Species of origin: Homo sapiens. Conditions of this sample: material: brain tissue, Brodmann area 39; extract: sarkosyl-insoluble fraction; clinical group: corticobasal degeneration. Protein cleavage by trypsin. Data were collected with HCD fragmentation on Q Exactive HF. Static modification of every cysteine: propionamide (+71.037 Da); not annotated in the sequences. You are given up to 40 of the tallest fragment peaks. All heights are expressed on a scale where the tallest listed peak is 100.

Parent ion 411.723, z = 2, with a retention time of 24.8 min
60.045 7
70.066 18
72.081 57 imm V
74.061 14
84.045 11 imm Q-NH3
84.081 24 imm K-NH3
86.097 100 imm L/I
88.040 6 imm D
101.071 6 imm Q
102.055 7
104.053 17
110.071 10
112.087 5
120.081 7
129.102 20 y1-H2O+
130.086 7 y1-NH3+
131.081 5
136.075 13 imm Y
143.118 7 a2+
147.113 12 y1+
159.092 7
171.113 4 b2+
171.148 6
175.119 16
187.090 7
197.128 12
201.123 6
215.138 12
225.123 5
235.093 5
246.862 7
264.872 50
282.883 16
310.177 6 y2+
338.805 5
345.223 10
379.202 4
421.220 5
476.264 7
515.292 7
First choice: LGDVQYK, 0.60